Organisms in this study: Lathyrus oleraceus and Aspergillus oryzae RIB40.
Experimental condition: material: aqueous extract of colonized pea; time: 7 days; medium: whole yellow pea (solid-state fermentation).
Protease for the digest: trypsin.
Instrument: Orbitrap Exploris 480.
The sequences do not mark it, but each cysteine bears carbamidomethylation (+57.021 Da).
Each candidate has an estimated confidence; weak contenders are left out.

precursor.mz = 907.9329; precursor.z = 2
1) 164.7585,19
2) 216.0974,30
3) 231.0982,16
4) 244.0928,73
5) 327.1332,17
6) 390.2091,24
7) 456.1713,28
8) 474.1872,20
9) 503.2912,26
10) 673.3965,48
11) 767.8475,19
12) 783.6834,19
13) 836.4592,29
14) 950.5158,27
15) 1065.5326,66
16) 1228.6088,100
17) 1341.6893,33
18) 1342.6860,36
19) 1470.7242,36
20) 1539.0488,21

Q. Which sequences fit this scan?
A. NETELYDNYGLLTNR (confidence 0.99)

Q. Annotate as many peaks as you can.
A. y10 = 1228.6088; b2 = 244.0928; y9 = 1065.5326; y6 = 673.3965; y11 13C = 1342.6860; y12 = 1470.7242; y11 = 1341.6893; a2 = 216.0974; y7 = 836.4592; b4-H2O = 456.1713; y8 = 950.5158; y4 = 503.2912; y3 = 390.2091; b4 = 474.1872; b3-H2O = 327.1332; int. ET = 231.0982

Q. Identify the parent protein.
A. Guanine deaminase (AO090023000256, Q2UHY8, Aspergillus oryzae), residues 264 to 278.

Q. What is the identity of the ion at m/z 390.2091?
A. That's y3 at m/z 390.2091, in other words the last 3 residues (TNR), charge 1+.

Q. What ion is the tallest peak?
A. m/z 1228.6088 is y10: the last 10 residues (YDNYGLLTNR), charge 1+.